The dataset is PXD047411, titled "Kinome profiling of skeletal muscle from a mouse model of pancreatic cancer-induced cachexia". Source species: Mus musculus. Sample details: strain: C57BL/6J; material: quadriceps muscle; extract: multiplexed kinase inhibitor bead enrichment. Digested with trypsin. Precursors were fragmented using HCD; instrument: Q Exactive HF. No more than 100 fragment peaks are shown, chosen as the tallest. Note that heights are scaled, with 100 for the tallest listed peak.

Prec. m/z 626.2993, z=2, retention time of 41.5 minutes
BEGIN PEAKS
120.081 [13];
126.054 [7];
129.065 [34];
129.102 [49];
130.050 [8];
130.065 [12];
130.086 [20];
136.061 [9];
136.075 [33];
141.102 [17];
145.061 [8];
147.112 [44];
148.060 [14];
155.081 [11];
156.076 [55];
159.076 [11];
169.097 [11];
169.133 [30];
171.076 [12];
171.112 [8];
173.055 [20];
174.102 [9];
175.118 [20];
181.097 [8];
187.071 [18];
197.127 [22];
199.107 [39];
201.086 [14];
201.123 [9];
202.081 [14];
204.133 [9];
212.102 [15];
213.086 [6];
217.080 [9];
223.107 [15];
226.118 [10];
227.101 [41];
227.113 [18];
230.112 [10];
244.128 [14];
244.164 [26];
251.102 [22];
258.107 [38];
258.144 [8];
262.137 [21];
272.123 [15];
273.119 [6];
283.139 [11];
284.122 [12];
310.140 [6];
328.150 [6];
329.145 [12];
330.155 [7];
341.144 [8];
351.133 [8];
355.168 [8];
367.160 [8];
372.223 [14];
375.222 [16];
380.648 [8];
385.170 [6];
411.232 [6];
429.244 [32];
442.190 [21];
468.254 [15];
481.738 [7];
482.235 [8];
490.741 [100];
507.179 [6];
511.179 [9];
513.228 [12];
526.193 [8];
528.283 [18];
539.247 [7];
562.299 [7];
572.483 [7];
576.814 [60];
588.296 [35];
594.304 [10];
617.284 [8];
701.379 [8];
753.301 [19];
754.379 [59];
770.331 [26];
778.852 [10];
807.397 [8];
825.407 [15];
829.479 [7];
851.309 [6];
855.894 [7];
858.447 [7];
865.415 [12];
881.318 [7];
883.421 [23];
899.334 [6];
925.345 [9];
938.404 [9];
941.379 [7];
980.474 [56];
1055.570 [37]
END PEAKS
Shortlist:
1) DGVPEGTQLQAH: confident, 99%
PTMs: none
Chemical formula: C52H82N16O20
Theoretical neutral mass: 1250.5891 Da
Matched intensity: 26%
Taxon: Mus musculus
Cleavage: one end was not made by the enzyme
Residues the ladder does not order: D1-G2, G6-Q8
Peak annotations: 145.061 -> a_2, 156.076 -> y_1, 173.055 -> b_2, 227.113 -> y_2, 244.128 -> a_3, 272.123 -> b_3, 284.122 -> internal PEG, 355.168 -> y_3, 385.170 -> internal PEGT, 468.254 -> y_4, 481.738 -> y_9-H2O 2+, 482.235 -> y_9-H2O 2+ M+1, 490.741 -> y_9 2+, 513.228 -> internal PEGTQ, 754.379 -> y_7, 865.415 -> y_8-H2O, 883.421 -> y_8, 980.474 -> y_9